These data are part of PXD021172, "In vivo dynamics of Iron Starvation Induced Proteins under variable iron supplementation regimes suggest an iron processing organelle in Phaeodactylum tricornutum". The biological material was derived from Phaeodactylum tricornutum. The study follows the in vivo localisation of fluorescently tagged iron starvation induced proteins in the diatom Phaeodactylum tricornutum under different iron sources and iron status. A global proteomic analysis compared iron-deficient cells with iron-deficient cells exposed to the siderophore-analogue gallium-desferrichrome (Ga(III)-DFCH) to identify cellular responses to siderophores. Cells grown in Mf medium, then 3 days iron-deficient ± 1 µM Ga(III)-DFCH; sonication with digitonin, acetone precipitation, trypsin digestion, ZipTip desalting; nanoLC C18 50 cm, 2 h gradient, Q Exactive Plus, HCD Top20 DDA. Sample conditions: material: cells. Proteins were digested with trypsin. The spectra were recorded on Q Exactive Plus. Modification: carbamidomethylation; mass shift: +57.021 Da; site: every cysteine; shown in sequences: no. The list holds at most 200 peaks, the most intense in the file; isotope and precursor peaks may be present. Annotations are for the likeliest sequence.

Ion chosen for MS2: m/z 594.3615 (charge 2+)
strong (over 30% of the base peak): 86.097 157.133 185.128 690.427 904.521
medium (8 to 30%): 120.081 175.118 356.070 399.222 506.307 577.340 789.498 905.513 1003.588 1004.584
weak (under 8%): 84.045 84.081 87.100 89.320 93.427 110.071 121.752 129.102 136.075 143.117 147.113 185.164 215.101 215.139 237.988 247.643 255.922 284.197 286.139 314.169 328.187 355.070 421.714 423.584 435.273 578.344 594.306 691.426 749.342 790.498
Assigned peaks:
- imm L/I, 86.097
- imm L/I M+1, 87.100
- imm F, 120.081
- a(2), 157.133
- y(1), 175.118
- b(2), 185.128
- internal-VD, 215.101
- b(3), 284.197
- internal-VDV, 314.169
- internal-IVD, 328.187
- b(4), 399.222
- y(3), 435.273
- y(4), 506.307
- y(5), 577.340
- y(5) M+1, 578.344
- y(6), 690.427
- y(6) M+1, 691.426
- y(7), 789.498
- y(7) M+1, 790.498
- y(8), 904.521
- y(9), 1003.588
- y(9) M+1, 1004.584
Sequence: AIVDVLAAFIR, probability 0.99
Mods: none
Chemical formula: C56H94N14O14
Monoisotopic mass: 1186.7074 Da
Precursor error: +0.9 ppm
Explained intensity: 84%
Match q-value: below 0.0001
Source protein: Protein kinase domain-containing protein (PHATRDRAFT_50296, B7GDL8)
Order not fixed by the main ion series: A1-I2, F9-I10